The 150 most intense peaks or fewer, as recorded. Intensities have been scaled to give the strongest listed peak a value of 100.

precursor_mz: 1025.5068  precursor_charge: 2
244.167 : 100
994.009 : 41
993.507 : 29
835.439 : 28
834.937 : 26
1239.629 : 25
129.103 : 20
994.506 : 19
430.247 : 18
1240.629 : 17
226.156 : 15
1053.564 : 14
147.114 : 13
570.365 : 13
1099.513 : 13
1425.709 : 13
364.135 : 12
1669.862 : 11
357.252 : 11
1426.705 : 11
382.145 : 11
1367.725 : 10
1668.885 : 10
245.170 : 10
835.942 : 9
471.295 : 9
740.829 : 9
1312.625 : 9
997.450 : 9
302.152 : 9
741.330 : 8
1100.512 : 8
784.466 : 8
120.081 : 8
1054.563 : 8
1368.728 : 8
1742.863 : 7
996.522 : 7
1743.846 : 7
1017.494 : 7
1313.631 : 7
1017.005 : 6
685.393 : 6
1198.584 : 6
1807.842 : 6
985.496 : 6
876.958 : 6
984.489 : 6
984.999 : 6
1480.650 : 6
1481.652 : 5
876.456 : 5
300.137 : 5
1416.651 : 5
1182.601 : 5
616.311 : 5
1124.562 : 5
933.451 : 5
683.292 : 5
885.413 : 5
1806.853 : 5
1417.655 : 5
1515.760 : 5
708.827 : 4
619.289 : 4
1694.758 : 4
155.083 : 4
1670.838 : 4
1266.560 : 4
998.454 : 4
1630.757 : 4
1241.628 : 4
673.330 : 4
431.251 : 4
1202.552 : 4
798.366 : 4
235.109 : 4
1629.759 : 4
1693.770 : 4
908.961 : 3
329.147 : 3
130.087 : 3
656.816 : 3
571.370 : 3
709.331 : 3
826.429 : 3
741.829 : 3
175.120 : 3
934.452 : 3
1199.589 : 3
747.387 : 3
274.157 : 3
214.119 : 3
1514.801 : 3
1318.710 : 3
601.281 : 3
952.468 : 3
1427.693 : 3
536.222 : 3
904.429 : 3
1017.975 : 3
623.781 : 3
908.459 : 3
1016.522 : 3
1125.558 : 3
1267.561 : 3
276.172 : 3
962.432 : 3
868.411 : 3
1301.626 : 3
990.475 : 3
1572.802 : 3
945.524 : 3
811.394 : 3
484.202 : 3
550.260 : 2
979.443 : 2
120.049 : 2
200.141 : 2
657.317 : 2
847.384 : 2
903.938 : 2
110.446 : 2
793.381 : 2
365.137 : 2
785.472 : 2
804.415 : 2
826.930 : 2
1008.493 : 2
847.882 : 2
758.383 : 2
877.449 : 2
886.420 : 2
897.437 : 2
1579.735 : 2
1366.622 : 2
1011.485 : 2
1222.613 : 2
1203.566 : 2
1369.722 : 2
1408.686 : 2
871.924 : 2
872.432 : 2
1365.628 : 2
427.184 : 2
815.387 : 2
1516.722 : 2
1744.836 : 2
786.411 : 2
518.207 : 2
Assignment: FSM[+15.9949]PGFKGEGPDVDVNLPK
Probability correct: 0.99
Alternative assignments: none close
Elemental formula: C92H140N22O29S
Mass error: +5.5 ppm
Intensity explained: 75%
Bonds covered: 15 of 18
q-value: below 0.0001
From protein: Neuroblast differentiation-associated protein AHNAK (AHNAK, Q09666)
Organism: Homo sapiens
Observed mass: 2048.999 Da
Residues the ladder does not order: F1-S2, G10-D12
Fragment matches:
y2 244.167
precursor-CH4SO++ iso1 994.009
precursor-CH4SO++ 993.507
y16++ iso1 835.439
y16++ 834.937
y12 1239.629
y1-H2O 129.103
precursor-CH4SO++ iso2 994.506
internal-PGFK 430.247
y12 iso1 1240.629
y2-H2O 226.156
y10 1053.564
y1 147.114
y5 570.365
b3-H2O 364.135
y3 357.252
b3 382.145
y13 1367.725
y16 1668.885
y2 iso1 245.170
y16++ iso2 835.942
y4 471.295
b14++ 740.829
b9 997.450
internal-PGF 302.152
b14++ iso1 741.330
y7 784.466
imm(F) 120.081
y10 iso1 1054.563
y13 iso1 1368.728
precursor-NH3++ 1017.005
y6 685.393
b17 iso1 1807.842
y17-CH4SO++ iso1 876.958
b14 1480.650
b14 iso1 1481.652
y17-CH4SO++ 876.456
b14-CH4SO 1416.651
y11 1182.601
internal-PGFKGE 616.311
b9-CH4SO 933.451
b6 683.292
b17 1806.853
b14-CH4SO iso1 1417.655
b6-CH4SO 619.289
internal-PG 155.083
b12 1266.560
b9 iso1 998.454
b16-CH4SO iso1 1630.757
y12 iso2 1241.628
internal-PGFK iso1 431.251
b12-CH4SO 1202.552
b2 235.109
b16-CH4SO 1629.759
b16 1693.770
y17++ iso1 908.961
internal-DVN 329.147
y1-NH3 130.087
y5 iso1 571.370
y16-NH3++ 826.429
b14++ iso2 741.829
b9-CH4SO iso1 934.452
b7-CH4SO 747.387
internal-VN 214.119
y14 1514.801
b18++ 952.468
b5 536.222
y17++ 908.459
b12 iso1 1267.561
internal-FK 276.172
b8 868.411
b13-CH4SO 1301.626
b10-CH4SO 990.475
b7 811.394
b9-H2O 979.443
b16++ 847.384
b17++ 903.938
b7-H2O 793.381
b3-H2O iso1 365.137
y7 iso1 785.472
b8-CH4SO 804.415
y16-NH3++ iso1 826.930
b16++ iso1 847.882
b15 1579.735
b13 iso1 1366.622
y12-NH3 1222.613
b12-CH4SO iso1 1203.566
y13 iso2 1369.722
b13 1365.628
internal-PDVD 427.184
y15++ 786.411
b5-H2O 518.207

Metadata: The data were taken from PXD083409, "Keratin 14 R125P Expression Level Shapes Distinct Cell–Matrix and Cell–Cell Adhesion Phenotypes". Species sampled: Homo sapiens. Experimental condition: material: integrin adhesion complexes from keratinocytes; time: 72 h culture; extract: DTBP-crosslinked integrin adhesion complex isolation, in-gel trypsin digestion. The digesting enzyme was trypsin. Instrument | Q Exactive HF.